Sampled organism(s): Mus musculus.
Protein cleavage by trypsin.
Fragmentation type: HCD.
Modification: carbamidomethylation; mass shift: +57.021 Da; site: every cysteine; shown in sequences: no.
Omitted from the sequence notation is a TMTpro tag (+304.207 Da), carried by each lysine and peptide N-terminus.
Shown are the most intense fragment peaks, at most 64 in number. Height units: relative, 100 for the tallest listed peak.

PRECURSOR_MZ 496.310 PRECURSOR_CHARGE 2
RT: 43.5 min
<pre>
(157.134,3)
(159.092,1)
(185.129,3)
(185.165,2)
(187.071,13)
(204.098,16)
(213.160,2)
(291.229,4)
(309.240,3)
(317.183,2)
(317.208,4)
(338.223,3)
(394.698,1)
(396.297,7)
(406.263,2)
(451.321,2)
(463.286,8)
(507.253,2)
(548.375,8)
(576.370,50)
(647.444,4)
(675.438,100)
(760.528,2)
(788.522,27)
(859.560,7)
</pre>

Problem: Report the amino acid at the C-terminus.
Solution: N (asparagine).

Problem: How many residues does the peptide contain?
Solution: A total of 7 residues.

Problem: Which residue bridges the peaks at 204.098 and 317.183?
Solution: The gap amounts to 113.085; the matching residue is leucine or isoleucine (L/I) at residue mass 113.084.

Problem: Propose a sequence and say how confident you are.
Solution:
#1 TGIVLAN (prob. 0.99)

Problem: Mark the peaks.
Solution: 204.10 [y2], 317.18 [y3], 406.26 [b1], 463.29 [b2], 576.37 [b3], 675.44 [b4], 788.52 [b5], 859.56 [b6], 187.07 [y2-NH3], 548.38 [a3], 647.44 [a4], 760.53 [a5], 157.13 [internal-LA-CO], 185.13 [internal-LA], 185.17 [internal-IV-CO], 213.16 [internal-IV]

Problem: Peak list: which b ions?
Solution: b1, b2, b3, b4, b5 and b6.